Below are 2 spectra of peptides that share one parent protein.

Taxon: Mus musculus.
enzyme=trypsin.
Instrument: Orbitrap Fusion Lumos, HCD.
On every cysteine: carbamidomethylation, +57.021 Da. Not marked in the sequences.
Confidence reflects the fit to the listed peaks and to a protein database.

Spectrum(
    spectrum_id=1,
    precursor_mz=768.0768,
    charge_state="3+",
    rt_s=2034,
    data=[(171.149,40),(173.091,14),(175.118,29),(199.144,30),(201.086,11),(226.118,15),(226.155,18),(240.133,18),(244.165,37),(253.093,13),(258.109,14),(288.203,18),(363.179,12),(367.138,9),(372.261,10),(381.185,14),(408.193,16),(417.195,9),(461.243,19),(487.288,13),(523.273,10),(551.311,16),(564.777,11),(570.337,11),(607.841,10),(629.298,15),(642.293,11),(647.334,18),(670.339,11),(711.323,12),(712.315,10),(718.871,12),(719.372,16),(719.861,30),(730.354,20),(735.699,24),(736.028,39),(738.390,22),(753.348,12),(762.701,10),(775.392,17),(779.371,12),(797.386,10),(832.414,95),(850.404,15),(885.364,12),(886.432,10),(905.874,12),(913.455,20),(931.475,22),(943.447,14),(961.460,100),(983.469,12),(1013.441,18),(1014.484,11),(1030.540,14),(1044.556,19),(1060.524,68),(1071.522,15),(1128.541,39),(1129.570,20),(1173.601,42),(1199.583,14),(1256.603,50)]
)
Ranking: {"VVEKSEKETVIVEGQTEEIR": "99%"}
Ion assignments:
171.149	a2
175.118	y1
199.144	b2
288.203	y2
408.193	y7-NH3^2
647.334	y5
775.392	y6
832.414	y7
943.447	y8-H2O
961.460	y8
1030.540	b9
1060.524	y9
1173.601	y10

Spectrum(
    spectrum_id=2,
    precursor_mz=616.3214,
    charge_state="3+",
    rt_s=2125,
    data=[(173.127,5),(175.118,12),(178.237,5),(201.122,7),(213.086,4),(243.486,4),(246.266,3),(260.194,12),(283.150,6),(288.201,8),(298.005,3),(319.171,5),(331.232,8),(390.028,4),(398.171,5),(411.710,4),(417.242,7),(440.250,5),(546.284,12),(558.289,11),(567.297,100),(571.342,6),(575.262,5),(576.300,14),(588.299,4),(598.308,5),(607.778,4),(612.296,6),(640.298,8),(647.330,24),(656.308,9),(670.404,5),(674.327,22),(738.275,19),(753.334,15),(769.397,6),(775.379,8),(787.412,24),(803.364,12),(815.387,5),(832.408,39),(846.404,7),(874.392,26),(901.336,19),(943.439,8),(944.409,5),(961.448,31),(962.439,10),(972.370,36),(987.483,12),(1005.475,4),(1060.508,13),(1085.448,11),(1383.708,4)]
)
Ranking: {"SEKETVIVEGQTEEIR": "99%"}
Ion assignments:
175.118	y1
288.201	y2
417.242	y3
546.284	y4
575.262	b5
647.330	y5
674.327	b6
769.397	b7-H2O
787.412	b7
815.387	y7-NH3
832.408	y7
943.439	y8-H2O
961.448	y8
1060.508	y9

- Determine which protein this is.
  Neurofilament heavy polypeptide (Nefh, P19246).

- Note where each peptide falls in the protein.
  VVEKSEKETVIVEGQTEEIR (444-463), SEKETVIVEGQTEEIR (448-463).

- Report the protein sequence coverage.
  2% coverage, from 20 of 1090 residues.